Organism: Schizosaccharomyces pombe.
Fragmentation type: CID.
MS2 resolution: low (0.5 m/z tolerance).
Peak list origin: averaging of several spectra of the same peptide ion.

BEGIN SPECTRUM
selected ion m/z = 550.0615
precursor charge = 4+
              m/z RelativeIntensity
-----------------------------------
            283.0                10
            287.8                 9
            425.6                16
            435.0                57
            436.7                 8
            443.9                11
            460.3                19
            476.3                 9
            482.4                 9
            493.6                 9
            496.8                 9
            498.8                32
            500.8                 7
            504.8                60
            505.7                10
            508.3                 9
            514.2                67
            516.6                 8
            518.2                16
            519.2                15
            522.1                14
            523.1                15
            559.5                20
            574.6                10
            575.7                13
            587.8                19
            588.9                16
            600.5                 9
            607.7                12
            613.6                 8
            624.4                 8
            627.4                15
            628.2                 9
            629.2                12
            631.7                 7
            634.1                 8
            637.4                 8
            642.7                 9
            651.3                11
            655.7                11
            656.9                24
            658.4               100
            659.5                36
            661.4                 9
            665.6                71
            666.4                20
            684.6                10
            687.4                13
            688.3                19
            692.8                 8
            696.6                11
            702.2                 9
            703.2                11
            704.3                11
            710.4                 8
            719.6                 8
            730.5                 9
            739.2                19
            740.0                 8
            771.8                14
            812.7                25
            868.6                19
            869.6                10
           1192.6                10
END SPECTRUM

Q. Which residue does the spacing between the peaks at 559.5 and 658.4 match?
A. Delta = 98.9; match: valine (V) (residue mass 99.1).

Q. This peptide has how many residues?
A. Its length is 19 residues.

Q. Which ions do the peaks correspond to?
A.
ion	m/z
y4	460.3
y5 +V	559.5
y6 +V	658.4
y8 +PI	868.6
y8^2+	435.0
y13^2+	739.2
y14^2+ +F	812.7
b5^2+	287.8
b10	1192.6
b11^2+ +H	665.6
b13^3+ +PI	514.2
b10-H2O^2+ or y15^3+	587.8
y6 isotope	659.5

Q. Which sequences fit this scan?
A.
  HSLVHFEQTLHPIVVTIAR | 99%

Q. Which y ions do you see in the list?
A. y4, y5, y6, y8, y13 and y14.

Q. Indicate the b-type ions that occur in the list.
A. b5, b10, b11 and b13.

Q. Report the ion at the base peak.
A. For m/z 658.4, the assignment is y6: the last 6 residues (VVTIAR), charge 1+.

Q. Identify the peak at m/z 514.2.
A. m/z 514.2: b13^3+, the first 13 residues (HSLVHFEQTLHPI), charge 3+.